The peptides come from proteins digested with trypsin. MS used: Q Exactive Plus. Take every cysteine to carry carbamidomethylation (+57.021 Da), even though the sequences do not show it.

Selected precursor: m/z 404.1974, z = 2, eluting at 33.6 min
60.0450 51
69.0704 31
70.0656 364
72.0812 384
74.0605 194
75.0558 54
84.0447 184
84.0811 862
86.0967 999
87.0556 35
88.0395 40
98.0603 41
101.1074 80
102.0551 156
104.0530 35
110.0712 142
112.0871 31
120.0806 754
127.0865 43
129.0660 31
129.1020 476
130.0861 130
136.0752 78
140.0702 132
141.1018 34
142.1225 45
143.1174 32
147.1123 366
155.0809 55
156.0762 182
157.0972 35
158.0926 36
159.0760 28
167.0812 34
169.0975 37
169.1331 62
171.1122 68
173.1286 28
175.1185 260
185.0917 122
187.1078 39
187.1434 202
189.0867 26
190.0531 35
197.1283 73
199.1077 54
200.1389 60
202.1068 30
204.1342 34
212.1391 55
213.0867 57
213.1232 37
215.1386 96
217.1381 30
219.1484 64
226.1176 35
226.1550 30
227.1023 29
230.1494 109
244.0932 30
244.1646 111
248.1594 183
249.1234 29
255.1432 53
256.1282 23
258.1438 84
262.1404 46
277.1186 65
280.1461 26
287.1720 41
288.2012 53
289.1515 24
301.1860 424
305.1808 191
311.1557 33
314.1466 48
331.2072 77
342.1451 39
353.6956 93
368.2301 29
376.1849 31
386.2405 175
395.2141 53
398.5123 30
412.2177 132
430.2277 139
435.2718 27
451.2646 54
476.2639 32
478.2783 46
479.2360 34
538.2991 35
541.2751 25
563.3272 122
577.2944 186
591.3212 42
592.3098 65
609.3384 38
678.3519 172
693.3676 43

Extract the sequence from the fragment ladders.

Precursor m/z 404.1974, charge 2+, neutral mass 806.380 Da.

y series, C-terminal residue first, counted from water plus a proton (19.018):
y1 147.1123: +128.0945 = K
y2 244.1646: +97.0523 = P
y3 301.1860: +57.0214 = G
y4 430.2277: +129.0417 = E
y5 577.2944: +147.0667 = F
Intact peptide (MH+) less the final y ion: 230.09 = tentatively E + T, or M + V, order unknown

That gives (230.09 Da)FEGPK; these steps do not settle the rest.

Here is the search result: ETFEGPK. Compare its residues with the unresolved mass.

ET accounts for the 230.09 gap (calc. 230.090).
Total: 806.381 Da calculated, 806.380 Da from the precursor.

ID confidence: confident, 99%
Annotated peaks: imm. K-NH3 84.0811, imm. F 120.0806, y1-H2O 129.1020, y3 301.1860, y1 147.1123, imm. P 70.0656, imm. T 74.0605, y5 577.2944, imm. E-H2O 84.0447, a1 102.0551, y4 430.2277, y4-H2O 412.2177, y1-NH3 130.0861, y2 244.1646, imm. K 101.1074, b2-H2O 213.0867, y2-H2O 226.1550, y5-H2O(2+) 280.1461, y5(2+) 289.1515